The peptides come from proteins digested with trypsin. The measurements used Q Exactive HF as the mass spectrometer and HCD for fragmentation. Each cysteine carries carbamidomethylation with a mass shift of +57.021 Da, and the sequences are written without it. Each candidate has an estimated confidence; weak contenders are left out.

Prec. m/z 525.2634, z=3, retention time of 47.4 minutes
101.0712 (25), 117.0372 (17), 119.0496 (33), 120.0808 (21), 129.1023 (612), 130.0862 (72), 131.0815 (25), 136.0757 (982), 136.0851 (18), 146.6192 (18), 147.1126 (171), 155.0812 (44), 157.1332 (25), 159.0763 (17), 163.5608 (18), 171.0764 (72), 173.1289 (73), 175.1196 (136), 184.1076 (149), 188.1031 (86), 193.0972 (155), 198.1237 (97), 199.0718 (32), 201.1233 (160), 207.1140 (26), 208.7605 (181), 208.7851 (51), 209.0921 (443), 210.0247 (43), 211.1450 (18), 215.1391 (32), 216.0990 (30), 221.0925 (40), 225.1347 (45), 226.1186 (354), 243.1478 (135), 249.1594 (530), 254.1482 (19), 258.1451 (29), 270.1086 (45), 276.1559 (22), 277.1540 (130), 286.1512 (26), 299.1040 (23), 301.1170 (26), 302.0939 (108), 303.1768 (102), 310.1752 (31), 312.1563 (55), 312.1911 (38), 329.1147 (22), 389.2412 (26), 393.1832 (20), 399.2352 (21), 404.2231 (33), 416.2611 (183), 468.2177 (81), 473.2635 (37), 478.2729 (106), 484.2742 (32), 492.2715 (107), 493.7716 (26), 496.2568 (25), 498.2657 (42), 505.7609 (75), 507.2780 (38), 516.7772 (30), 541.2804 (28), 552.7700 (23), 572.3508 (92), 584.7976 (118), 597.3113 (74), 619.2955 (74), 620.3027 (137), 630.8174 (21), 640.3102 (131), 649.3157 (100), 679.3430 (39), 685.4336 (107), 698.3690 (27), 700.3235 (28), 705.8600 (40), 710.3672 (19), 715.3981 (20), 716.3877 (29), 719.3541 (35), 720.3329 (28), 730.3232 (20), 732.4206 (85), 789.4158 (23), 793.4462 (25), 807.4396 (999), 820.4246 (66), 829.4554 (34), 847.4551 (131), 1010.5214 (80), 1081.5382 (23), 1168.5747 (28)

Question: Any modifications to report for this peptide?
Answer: No, none to report.

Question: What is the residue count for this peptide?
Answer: It contains 13 residues.

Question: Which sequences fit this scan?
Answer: YLESAYDSQKLEK 99%

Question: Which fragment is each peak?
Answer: 101.0712 is immonium Q, 129.1023 is y1-H2O, 130.0862 is y1-NH3, 136.0757 is immonium Y, 147.1126 is y1, 249.1594 is a2, 258.1451 is y2-H2O, 276.1559 is y2, 277.1540 is b2, 389.2412 is y3, 505.7609 is y8++, 541.2804 is y9++, 584.7976 is y10++, 640.3102 is y11-H2O++, 649.3157 is y11++, 705.8600 is y12++, 715.3981 is y6-NH3, 732.4206 is y6, 829.4554 is y7-H2O, 847.4551 is y7, 1010.5214 is y8, 1081.5382 is y9, 1168.5747 is y10